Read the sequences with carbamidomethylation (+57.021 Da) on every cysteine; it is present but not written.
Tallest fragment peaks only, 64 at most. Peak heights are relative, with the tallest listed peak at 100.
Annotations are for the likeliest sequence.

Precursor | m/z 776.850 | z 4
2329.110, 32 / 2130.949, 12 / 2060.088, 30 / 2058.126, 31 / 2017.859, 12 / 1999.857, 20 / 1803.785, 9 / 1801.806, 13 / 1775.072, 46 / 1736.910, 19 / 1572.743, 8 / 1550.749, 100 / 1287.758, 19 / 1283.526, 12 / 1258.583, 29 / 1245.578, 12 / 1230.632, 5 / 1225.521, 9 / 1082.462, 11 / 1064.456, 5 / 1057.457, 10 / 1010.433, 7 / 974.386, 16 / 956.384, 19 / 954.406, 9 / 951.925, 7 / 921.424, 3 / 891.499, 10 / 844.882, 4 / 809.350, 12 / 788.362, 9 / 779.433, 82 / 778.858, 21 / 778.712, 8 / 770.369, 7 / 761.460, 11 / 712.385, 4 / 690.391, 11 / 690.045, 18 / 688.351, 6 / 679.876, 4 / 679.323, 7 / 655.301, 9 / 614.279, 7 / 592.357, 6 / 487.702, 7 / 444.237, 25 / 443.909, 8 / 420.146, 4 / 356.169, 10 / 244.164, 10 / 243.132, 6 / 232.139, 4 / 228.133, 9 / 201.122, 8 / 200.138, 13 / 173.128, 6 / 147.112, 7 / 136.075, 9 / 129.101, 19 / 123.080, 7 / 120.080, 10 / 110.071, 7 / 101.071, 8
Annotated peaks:
y2 +GR	232.139
y10	1258.583
y11²⁺ +V	679.323
y13 +NT	1572.743
y15 +ND	1801.806
y16²⁺ +T	951.925
y17 +D	2017.859
y18 +I	2130.949
b3 +FAH	356.169
b9	974.386
b9²⁺	487.702
y17-H2O	1999.857
y18-NH3²⁺	1057.457
b8-H2O	809.350
b9-H2O	956.384
imm. H	110.071
imm. F	120.080
imm. Y	136.075
Putative peptide: FAHPADSTM(ox)IDTNDNTVTVCM(ox)DYIKGR
Probability: 0.90
PTMs: oxidation on M9 and oxidation on M21 | Theoretical neutral mass: 3103.3685 Da | Measured neutral mass: 3103.371 Da | Residues the ladder does not order: F1-H3, P4-M9, N13-D14, N15-T16, T18-K25, G26-R27

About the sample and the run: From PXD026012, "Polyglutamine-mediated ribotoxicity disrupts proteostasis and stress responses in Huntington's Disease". The study covers Homo sapiens and Mus musculus. Conditions of this sample: method: HCD, Orbitrap MS/MS peak list (MaxQuant). Proteins were digested with trypsin. Peaks come from MaxQuant's processed lists, in which most multiply charged fragments are given as 1+.